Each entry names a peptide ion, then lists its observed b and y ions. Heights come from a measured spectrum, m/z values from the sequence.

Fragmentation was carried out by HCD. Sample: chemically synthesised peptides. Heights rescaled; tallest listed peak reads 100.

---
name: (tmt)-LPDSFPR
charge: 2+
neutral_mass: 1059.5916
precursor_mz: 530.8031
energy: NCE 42
moz: [175.1190, 272.1717, 343.2543, 419.2401, 440.3070, 506.2722, 555.3340, 621.2991, 642.3660, 718.3519, 789.4344]
rel: [20, 22, 58, 3, 1, 100, 46, 4, 30, 32, 7]
label: ["y1", "y2", "b1", "y3", "b2", "y4", "b3", "y5", "b4", "y6", "b5"]

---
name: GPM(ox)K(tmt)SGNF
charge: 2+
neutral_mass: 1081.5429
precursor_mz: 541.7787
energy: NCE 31
moz: [155.0815, 166.0863, 280.1292, 302.1169, 330.1910, 337.1506, 373.7071, 402.2178, 424.1827, 459.2393, 513.2680, 659.3748, 746.4068, 781.4406, 803.4283, 917.4712, 928.4760]
rel: [27, 25, 34, 14, 57, 7, 45, 28, 14, 51, 42, 63, 29, 100, 44, 6, 41]
label: ["b2", "y1", "y2", "b3", "b4 2+", "y3", "b5 2+", "b6 2+", "y4", "b7 2+", "y7 2+", "b4", "b5", "y5", "b6", "b7", "y6"]

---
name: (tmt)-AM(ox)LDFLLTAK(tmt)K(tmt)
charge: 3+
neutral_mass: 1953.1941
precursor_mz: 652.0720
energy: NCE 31
moz: [301.2073, 367.2704, 376.2757, 402.7890, 448.2427, 453.3128, 509.8549, 561.3268, 566.3969, 639.9311, 676.3537, 697.4446, 733.5336, 753.9866, 789.9701, 804.5707, 823.4221, 827.5043, 905.6184, 936.5062, 1018.7025, 1049.5903, 1131.7865, 1150.6379, 1578.9330]
rel: [22, 11, 31, 21, 8, 43, 24, 4, 11, 100, 40, 18, 12, 18, 18, 19, 19, 12, 29, 19, 14, 7, 3, 3, 1]
label: ["b1", "y2 2+", "y1", "y3 2+", "b2", "y4 2+", "y5 2+", "b3", "y6 2+", "y7 2+", "b4", "y8 2+", "y2", "y9 2+", "b10 2+", "y3", "b5", "y10 2+", "y4", "b6", "y5", "b7", "y6", "b8", "b10"]

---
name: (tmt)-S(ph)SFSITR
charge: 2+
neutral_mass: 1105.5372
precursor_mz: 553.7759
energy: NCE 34
moz: [175.1190, 276.1666, 389.2507, 397.1686, 476.2827, 623.3511, 631.2690, 710.3832]
rel: [100, 14, 8, 21, 18, 10, 8, 25]
label: ["y1", "y2", "y3", "b1", "y4", "y5", "b3", "y6"]

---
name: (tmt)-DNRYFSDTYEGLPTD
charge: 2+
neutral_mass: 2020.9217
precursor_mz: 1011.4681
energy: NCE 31
moz: [235.0925, 332.1452, 345.1971, 445.2293, 564.2696, 614.7935, 615.3412, 696.3251, 760.8464, 778.4045, 789.3571, 845.8992, 894.4255, 925.4730, 944.9494, 1127.5319, 1228.5796, 1391.6429, 1520.6855, 1577.7069, 1690.7910]
rel: [13, 90, 13, 4, 28, 5, 2, 7, 31, 2, 100, 69, 6, 3, 7, 13, 1, 2, 6, 9, 13]
label: ["y2", "y3", "b1", "y4", "b7 2+", "b8 2+", "b3", "b9 2+", "b10 2+", "b4", "b11 2+", "b12 2+", "b13 2+", "b5", "b14 2+", "b7", "b8", "b9", "b10", "b11", "b12"]

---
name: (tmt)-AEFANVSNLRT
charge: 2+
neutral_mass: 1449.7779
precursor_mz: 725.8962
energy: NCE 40
moz: [120.0655, 276.1666, 301.2073, 345.2007, 389.2507, 430.2499, 503.2936, 577.3184, 590.3256, 648.3555, 666.3671, 689.3940, 762.3984, 803.4370, 861.4668, 874.4741, 948.4988, 1021.5425, 1062.5417, 1150.5851]
rel: [2, 11, 53, 3, 12, 77, 7, 51, 9, 51, 11, 5, 100, 7, 20, 11, 12, 18, 11, 11]
label: ["y1", "y2", "b1", "y6 2+", "y3", "b2", "y4", "b3", "y5", "b4", "b10 2+", "y6", "b5", "y7", "b6", "y8", "b7", "y9", "b8", "y10"]